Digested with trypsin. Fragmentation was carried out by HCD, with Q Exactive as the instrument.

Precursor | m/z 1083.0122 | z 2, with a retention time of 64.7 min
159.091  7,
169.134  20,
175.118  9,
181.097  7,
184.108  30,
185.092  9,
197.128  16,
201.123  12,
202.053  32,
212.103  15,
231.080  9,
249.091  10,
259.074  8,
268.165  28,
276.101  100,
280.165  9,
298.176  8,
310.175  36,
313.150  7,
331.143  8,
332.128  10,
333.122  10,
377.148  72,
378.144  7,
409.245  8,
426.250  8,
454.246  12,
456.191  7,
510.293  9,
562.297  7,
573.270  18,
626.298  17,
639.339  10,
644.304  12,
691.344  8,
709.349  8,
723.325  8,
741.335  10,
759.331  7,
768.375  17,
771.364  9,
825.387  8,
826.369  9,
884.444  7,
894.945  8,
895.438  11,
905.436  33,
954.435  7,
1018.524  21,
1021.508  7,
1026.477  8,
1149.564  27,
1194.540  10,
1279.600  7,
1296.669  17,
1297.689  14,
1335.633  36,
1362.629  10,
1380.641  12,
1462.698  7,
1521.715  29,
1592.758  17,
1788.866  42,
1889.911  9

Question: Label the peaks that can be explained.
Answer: 310.18 y2, 409.25 y3, 510.29 y4, 639.34 y5, 768.38 y6, 905.44 y7, 1018.52 y8, 1149.56 y9, 1335.63 y10, 1521.72 y11, 1592.76 y12, 1788.87 y14, 894.95 y14++, 1889.91 y15, 276.10 b2, 377.15 b3, 573.27 b5, 644.30 b6, 212.10 b2-CH4SO, 313.15 b3-CH4SO, 456.19 b4-H2O, 626.30 b6-H2O, 1462.70 b12-CH4SO, 169.13 int(PV-CO), 197.13 int(PV), 201.12 int(TV), 231.08 int(M[Oxidation]T-H2O), 249.09 int(M[Oxidation]T), 268.17 int(PVA), 280.17 int(TPV-H2O), 298.18 int(TPV), 454.25 int(PVAW), 771.36 int(PVAWWM), 159.09 imm. W

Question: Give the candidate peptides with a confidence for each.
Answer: [Carbamidomethyl]-AM[Oxidation]TPVAWWMLHEETVYK 0.85 or something unlisted 0.15

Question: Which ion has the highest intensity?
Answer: The annotation at m/z 276.101 is b2, which stands for the first 2 residues (AM), charge 1+.

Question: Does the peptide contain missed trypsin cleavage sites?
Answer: None present.